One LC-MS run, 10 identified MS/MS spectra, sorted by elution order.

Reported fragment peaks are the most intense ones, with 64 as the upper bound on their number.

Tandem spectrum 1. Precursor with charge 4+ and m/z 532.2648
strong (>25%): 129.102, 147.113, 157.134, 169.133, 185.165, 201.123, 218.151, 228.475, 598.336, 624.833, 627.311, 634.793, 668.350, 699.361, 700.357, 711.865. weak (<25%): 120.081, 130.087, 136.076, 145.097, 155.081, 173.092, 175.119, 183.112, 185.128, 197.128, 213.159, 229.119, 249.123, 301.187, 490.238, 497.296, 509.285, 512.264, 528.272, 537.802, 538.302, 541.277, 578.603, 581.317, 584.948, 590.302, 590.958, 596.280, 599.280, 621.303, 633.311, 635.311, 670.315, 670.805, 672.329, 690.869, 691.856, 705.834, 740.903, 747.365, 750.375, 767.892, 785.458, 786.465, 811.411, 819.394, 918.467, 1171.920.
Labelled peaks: 147.11 is y1 +K, 497.30 is y4 +GHR, 598.34 is y10²⁺, 699.36 is y12²⁺ +SD, 767.89 is y13²⁺ +H, 512.26 is y13³⁺, 811.41 is y14²⁺ +S, 541.28 is y14³⁺, 590.30 is y15³⁺ +F, 633.31 is y16³⁺ +E, 229.12 is b2 +DL, 129.10 is y1-H2O, 130.09 is y1-NH3, 201.12 is a2, 120.08 is imm(F)
Candidates:
  DLEFSHSDSRDQVIGHRK (0.90)
Theoretical neutral mass: 2125.0301 Da
Intensity explained: 31%
Bond coverage: 8 of 17

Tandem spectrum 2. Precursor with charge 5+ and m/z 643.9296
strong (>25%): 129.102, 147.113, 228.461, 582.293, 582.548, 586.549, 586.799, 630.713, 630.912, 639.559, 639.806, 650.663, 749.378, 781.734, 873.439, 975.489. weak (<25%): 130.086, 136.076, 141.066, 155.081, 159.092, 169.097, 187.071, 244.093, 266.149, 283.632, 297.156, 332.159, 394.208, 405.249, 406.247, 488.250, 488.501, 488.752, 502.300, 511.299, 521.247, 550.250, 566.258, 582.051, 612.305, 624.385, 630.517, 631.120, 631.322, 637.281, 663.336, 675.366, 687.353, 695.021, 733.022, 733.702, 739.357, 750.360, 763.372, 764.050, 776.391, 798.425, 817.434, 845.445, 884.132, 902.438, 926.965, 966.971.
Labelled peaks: 147.11 is y1 +K, 406.25 is y7²⁺, 798.43 is y16²⁺, 926.97 is y19²⁺ +GAE, 975.49 is y20²⁺ +P, 650.66 is y20³⁺, 749.38 is y23³⁺ +PAQ, 781.73 is y24³⁺ +P, 884.13 is y27³⁺ +PPL, 187.07 is b2 +GE, 244.09 is b3 +G, 566.26 is b7, 873.44 is b10 +PPL, 129.10 is y1-H2O, 130.09 is y1-NH3, 966.97 is y20-NH3²⁺, 266.15 is int PPA, 297.16 is int PAQ, 394.21 is int PPAQ, 405.25 is int PPPL, 502.30 is int PPPPL
Candidates:
  GEGAGPPPPLPPAQPGAEGGGDRGLGDRPAPKDK (0.90)
Theoretical neutral mass: 3214.6119 Da
Intensity explained: 40%
Bond coverage: 10 of 33

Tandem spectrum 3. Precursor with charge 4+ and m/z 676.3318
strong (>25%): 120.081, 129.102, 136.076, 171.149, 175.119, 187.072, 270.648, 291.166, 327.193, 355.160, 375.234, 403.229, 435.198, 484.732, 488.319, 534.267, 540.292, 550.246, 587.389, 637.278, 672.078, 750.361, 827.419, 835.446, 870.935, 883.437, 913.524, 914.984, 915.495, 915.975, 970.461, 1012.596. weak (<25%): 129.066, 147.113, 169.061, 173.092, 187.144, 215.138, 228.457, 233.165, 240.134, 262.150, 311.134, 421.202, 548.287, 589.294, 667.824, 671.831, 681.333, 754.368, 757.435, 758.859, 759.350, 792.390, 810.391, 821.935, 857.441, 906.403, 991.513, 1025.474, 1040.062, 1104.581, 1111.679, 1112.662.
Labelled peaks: 175.12 is y1 +R, 403.23 is y3 +VE, 540.29 is y4 +H, 270.65 is y4²⁺, 327.19 is y5²⁺ +L, 883.44 is y7 +DD, 970.46 is y8 +S, 754.37 is y18³⁺, 810.39 is b13²⁺, 1025.47 is b17²⁺, 311.13 is b3-H2O, 173.09 is a2, 671.83 is precursor-H2O⁴⁺, 672.08 is precursor-NH3⁴⁺, 136.08 is imm(Y)
Candidates:
  EAQLQSRKEYEQELSDDLHVER (0.90)
Theoretical neutral mass: 2701.2944 Da
Intensity explained: 22%
Bond coverage: 8 of 21

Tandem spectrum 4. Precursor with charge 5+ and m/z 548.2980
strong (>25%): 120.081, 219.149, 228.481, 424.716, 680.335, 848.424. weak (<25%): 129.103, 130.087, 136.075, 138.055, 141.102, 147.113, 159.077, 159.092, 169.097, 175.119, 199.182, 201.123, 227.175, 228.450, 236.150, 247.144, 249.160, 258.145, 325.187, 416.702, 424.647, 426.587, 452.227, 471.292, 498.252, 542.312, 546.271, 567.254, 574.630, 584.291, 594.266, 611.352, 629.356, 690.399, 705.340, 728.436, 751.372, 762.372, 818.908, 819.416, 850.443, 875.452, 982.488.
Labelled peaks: 147.11 is y1 +K, 471.29 is y4 +PVQ, 236.15 is y4²⁺, 629.36 is y6 +GT, 728.44 is y7 +V, 762.37 is b14²⁺, 818.91 is b15²⁺ +I, 546.27 is b15³⁺, 875.45 is b16²⁺ +I, 129.10 is y1-H2O, 130.09 is y1-NH3, 258.15 is y2-NH3, 611.35 is y6-H2O, 848.42 is b8-H2O, 424.72 is b8-H2O²⁺, 159.08 is int GT, 199.18 is int II-CO, 219.15 is int FV-CO, 227.18 is int II, 247.14 is int FV, 325.19 is int PVQ, 120.08 is imm(F), 819.42 is b15²⁺ M+1
Candidates:
  AM(ox)HTPKPSVGEEKDIIIFVGTPVQK (0.90)
Theoretical neutral mass: 2736.4520 Da
Intensity explained: 60%
Bond coverage: 7 of 24

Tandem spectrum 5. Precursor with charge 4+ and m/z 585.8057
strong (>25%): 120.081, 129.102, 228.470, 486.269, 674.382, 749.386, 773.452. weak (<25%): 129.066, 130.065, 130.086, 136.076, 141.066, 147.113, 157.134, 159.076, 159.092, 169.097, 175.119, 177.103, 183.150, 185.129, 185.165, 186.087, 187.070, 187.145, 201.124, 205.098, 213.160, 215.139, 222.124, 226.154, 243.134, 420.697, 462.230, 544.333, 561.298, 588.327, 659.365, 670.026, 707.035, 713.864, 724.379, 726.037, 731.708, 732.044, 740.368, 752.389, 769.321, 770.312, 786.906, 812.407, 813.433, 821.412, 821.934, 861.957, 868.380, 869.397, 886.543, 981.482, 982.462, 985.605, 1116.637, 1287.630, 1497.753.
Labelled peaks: 147.11 is y1 +K, 486.27 is y8²⁺, 1287.63 is y11 +NSD, 1497.75 is y13 +PI, 749.39 is y13²⁺, 813.43 is y14²⁺ +K, 861.96 is y15²⁺ +P, 670.03 is y18³⁺ +GDL, 731.71 is y20³⁺ +GQ, 205.10 is b2 +FG, 732.04 is b20³⁺, 129.10 is y1-H2O, 130.09 is y1-NH3, 159.09 is y3-H2O²⁺, 462.23 is b9-NH3²⁺, 177.10 is a2, 120.08 is imm(F)
Candidates:
  FGQGDLPKPINSDFRSVFSTK (0.90)
Theoretical neutral mass: 2339.1910 Da
Intensity explained: 39%
Bond coverage: 9 of 20

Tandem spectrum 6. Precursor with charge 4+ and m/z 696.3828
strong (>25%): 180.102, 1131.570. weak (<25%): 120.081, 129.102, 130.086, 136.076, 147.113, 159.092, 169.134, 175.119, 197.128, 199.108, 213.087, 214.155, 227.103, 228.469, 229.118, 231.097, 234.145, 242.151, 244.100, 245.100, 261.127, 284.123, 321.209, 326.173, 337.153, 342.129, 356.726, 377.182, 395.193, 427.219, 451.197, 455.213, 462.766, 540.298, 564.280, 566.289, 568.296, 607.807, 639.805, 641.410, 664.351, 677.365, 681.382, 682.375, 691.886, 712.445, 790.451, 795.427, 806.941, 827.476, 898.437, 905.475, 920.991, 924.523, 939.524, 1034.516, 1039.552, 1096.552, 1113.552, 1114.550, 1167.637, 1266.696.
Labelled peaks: 147.11 is y1 +K, 641.41 is y5, 321.21 is y5²⁺, 712.45 is y6 +A, 356.73 is y6²⁺, 827.48 is y7 +D, 924.52 is y8 +P, 462.77 is y8²⁺, 1039.55 is y9 +D, 242.15 is b2 +QL, 129.10 is y1-H2O, 130.09 is y1-NH3, 326.17 is b3-NH3, 806.94 is b15-H2O²⁺, 920.99 is b17-H2O²⁺, 214.16 is a2, 691.89 is precursor-H2O⁴⁺, 136.08 is imm(Y)
Candidates:
  QLTSYVGSVRPLVTELDPDAPIRQK (0.90)
Theoretical neutral mass: 2781.5025 Da
Intensity explained: 13%
Bond coverage: 7 of 24
Probably mixed in: IM(ox)PEDIIINCSK [z=2] - 234.15 is y2, 261.13 is b2, 337.15 is y3, 451.20 is y4, 564.28 is y5, 677.37 is y6, 790.45 is y7, 905.48 is y8, 1034.52 is y9, 1131.57 is y10

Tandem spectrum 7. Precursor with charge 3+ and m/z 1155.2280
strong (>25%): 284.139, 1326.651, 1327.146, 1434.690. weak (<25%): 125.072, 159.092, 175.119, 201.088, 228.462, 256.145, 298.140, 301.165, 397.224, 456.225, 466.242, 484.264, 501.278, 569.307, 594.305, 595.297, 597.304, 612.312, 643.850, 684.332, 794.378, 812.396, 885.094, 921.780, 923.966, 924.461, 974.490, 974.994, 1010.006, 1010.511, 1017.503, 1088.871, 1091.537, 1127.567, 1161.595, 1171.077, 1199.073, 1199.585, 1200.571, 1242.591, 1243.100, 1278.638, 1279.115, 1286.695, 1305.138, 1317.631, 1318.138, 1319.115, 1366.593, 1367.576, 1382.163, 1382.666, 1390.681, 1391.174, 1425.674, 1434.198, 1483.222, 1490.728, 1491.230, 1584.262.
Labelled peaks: 175.12 is y1 +R, 1017.50 is y10, 1286.70 is y12 +IR, 643.85 is y12²⁺, 923.97 is y18²⁺, 974.49 is y19²⁺ +T, 1010.01 is y20²⁺ +A, 1091.54 is y21²⁺ +Y, 1199.07 is y24²⁺ +GSA, 1242.59 is y25²⁺ +S, 1326.65 is y27²⁺ +PA, 1390.68 is y28²⁺ +Q, 1434.20 is y29²⁺ +S, 1490.73 is y30²⁺ +L, 201.09 is b2 +AE, 298.14 is b3 +P, 597.30 is b5 +WL, 684.33 is b6 +S, 812.40 is b7 +Q, 301.17 is y3-H2O, 1317.63 is y27-H2O²⁺, 1318.14 is y27-NH3²⁺, 1382.16 is y28-NH3²⁺, 1425.67 is y29-NH3²⁺, 794.38 is b7-H2O, 569.31 is a5, 397.22 is int PWL, 612.31 is int PWLSQ, 159.09 is imm(W), 924.46 is y18²⁺ M+1, 974.99 is y19²⁺ M+1, 1010.51 is y20²⁺ M+1, 1199.59 is y24²⁺ M+1, 1382.67 is y28-NH3²⁺ M+1
Candidates:
  AEPWLSQPASGSAYATPGAYGDIRPSAASWVGSR (0.90)
Theoretical neutral mass: 3462.6593 Da
Intensity explained: 40%
Bond coverage: 15 of 33

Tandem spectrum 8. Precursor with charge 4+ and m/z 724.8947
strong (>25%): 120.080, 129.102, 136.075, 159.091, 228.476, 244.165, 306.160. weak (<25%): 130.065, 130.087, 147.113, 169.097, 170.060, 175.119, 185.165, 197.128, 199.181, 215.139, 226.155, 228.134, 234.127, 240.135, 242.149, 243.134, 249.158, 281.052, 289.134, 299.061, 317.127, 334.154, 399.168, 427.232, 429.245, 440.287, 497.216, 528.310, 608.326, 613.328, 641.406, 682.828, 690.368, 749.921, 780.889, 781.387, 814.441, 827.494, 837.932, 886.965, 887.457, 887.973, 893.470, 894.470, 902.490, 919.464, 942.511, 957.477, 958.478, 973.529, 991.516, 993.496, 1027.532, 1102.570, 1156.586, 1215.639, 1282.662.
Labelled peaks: 147.11 is y1 +K, 244.17 is y2 +P, 902.49 is y9, 973.53 is y10 +A, 1102.57 is y11 +E, 1215.64 is y12 +L, 608.33 is y12²⁺, 749.92 is y15²⁺ +LAV, 814.44 is y16²⁺ +E, 894.47 is y25³⁺, 429.25 is b4, 528.31 is b5 +V, 641.41 is b6 +I, 1027.53 is b9 +QEE, 1156.59 is b10 +E, 129.10 is y1-H2O, 130.09 is y1-NH3, 226.16 is y2-H2O, 991.52 is y19-NH3²⁺, 440.29 is int VVIQ
Candidates:
  KSNVVIQEEELELAVLEAGSSEAVKPK (0.99)
Theoretical neutral mass: 2895.5441 Da
Intensity explained: 34%
Bond coverage: 14 of 26

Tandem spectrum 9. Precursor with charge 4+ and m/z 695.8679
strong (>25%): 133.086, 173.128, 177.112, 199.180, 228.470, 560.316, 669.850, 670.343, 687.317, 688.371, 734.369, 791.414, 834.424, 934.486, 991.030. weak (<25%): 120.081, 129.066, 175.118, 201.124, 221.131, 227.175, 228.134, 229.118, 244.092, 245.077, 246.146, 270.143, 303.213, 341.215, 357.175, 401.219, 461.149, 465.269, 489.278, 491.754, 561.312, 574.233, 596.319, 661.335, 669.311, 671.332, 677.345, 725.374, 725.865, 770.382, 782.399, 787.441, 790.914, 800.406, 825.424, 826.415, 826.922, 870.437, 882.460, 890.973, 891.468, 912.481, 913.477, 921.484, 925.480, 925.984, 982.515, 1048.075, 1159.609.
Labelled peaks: 303.21 is y2 +RK, 465.27 is y7²⁺, 596.32 is y9²⁺ +FD, 669.85 is y10²⁺ +F, 734.37 is y11²⁺ +E, 790.91 is y12²⁺ +I, 834.42 is y13²⁺ +S, 890.97 is y14²⁺ +L, 934.49 is y15²⁺ +S, 991.03 is y16²⁺ +I, 227.18 is b2 +II, 687.32 is b6, 800.41 is b7 +I, 913.48 is b8 +I, 401.22 is y3-NH3, 661.34 is y10-NH3²⁺, 725.37 is y11-H2O²⁺, 725.87 is y11-NH3²⁺, 825.42 is y13-H2O²⁺, 882.46 is y14-NH3²⁺, 925.48 is y15-H2O²⁺, 925.98 is y15-NH3²⁺, 669.31 is b6-H2O, 782.40 is b7-H2O, 982.52 is b9-H2O, 199.18 is a2, 173.13 is int IS-CO, 201.12 is int IS, 229.12 is int LD, 244.09 is int DQ, 245.08 is int DE, 461.15 is int TDDE, 120.08 is imm(F), 791.41 is y12²⁺ M+1, 891.47 is y14²⁺ M+1
Candidates:
  IITDDEIISLSIEFFDQNRLDRK (0.99)
Theoretical neutral mass: 2779.4392 Da
Intensity explained: 57%
Bond coverage: 12 of 22

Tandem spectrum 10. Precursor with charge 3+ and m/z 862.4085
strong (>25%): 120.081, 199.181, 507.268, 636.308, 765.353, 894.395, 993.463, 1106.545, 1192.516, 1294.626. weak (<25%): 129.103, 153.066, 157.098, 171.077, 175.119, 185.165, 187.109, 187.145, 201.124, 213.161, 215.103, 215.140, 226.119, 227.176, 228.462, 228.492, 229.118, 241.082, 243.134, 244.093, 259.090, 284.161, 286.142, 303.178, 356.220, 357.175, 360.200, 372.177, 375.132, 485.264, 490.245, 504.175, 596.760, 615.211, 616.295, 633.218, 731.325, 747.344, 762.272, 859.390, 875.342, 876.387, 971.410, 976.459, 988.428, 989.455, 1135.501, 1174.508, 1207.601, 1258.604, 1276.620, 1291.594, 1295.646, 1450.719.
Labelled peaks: 175.12 is y1 +R, 303.18 is y2 +Q, 360.20 is y3 +G, 507.27 is y4 +F, 636.31 is y5 +E, 765.35 is y6 +E, 894.40 is y7 +E, 993.46 is y8 +V, 1106.55 is y9 +L, 1207.60 is y10 +T, 1294.63 is y11 +S, 1450.72 is y13 +GV, 227.18 is b2 +LL, 356.22 is b3 +E, 485.26 is b4 +E, 616.30 is b5 +M, 731.33 is b6 +D, 859.39 is b7 +Q, 988.43 is b8 +E, 1135.50 is b9 +F, 1192.52 is b10 +G, 1291.59 is b11 +V, 490.25 is y4-NH3, 747.34 is y6-H2O, 876.39 is y7-H2O, 1276.62 is y11-H2O, 976.46 is y17-H2O²⁺, 971.41 is b8-NH3, 1174.51 is b10-H2O, 199.18 is a2, 129.10 is int GV-CO, 157.10 is int GV, 185.17 is int LV-CO, 187.11 is int VS, 187.15 is int TL-CO, 201.12 is int VE-CO, 213.16 is int LV, 215.14 is int TL, 229.12 is int VE, 243.13 is int LE, 244.09 is int DQ, 372.18 is int LEE, 375.13 is int MDQ, 504.18 is int EMDQ, 120.08 is imm(F)
Candidates:
  LLEEMDQEFGVSTLVEEEFGQR (0.99)
Theoretical neutral mass: 2584.2003 Da
Intensity explained: 84%
Bond coverage: 20 of 21

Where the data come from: The sample material stems from Homo sapiens. Pull-down of endogenously NeonGreen-tagged DNA polymerase theta (Polθ) from nuclear extracts of HEK-293T knock-in cells to identify its binding partners, compared with the same beads incubated in extracts of untagged parental HEK cells. The study addresses how Polθ repairs DNA double-strand breaks in mitosis and interacts with homologous recombination proteins; three independent experiments were analysed. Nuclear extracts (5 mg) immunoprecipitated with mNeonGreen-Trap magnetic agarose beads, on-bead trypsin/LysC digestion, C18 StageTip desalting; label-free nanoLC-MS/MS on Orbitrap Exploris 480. Recorded for this sample: strain: HEK-293T; material: nuclear extract; extract: mNeonGreen-Trap immunoprecipitation. The peptides result from digestion with trypsin. Spectra were recorded on Orbitrap Exploris 480 using HCD fragmentation.